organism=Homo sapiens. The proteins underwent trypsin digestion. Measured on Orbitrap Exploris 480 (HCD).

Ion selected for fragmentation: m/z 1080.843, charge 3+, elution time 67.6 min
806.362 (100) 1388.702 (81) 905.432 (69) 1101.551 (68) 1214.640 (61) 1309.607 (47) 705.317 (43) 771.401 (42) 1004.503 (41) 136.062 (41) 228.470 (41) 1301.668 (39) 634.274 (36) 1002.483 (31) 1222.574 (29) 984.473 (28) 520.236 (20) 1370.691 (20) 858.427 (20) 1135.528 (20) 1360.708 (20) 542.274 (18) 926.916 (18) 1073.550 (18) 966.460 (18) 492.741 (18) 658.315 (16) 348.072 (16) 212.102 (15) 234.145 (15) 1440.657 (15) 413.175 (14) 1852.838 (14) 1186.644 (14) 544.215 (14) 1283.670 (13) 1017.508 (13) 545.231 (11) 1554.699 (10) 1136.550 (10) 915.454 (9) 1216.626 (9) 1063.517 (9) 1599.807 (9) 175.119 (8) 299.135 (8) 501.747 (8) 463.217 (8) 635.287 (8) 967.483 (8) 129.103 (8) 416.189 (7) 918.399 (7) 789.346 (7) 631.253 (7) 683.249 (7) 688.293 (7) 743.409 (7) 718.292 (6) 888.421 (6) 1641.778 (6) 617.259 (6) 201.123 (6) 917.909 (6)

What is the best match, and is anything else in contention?
RGSDELLSGSVLSSPNSNMSSMVVTANGNDSK
Confidence: confident, 99%

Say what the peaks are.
{"y2": 234.145, "y4": 463.217, "y5": 520.236, "y6": 634.274, "y7": 705.317, "y8": 806.362, "y9": 905.432, "y10": 1004.503, "y12": 1222.574, "y13": 1309.607, "y14": 1440.657, "y15": 1554.699, "y18": 1852.838, "y18 2+": 926.916, "b4": 416.189, "b5": 545.231, "b6": 658.315, "b7": 771.401, "b8": 858.427, "b9": 915.454, "b10": 1002.483, "b10 2+": 501.747, "b11": 1101.551, "b12": 1214.640, "b13": 1301.668, "b14": 1388.702, "b16": 1599.807, "b19 2+": 966.460, "y1-H2O": 129.103, "y6-NH3": 617.259, "y7-NH3": 688.293, "y8-NH3": 789.346, "y18-H2O 2+": 917.909, "y18-NH3 2+": 918.399, "b10-H2O": 984.473, "b10-H2O 2+": 492.741, "b11-H2O 2+": 542.274, "b13-H2O": 1283.670, "b14-H2O": 1370.691, "a7": 743.409, "a12": 1186.644, "a14": 1360.708, "internal-LS": 201.123, "internal-PN": 212.102, "internal-SPN": 299.135, "internal-PNSN": 413.175, "internal-PNSNM": 544.215, "internal-PNSNMS": 631.253}

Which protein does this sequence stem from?
Polypyrimidine tract-binding protein 2 (PTBP2, Q9UKA9), residues 14 to 45.

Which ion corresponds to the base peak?
Identity of m/z 806.362: y8 - the last 8 residues (TANGNDSK), charge 1+.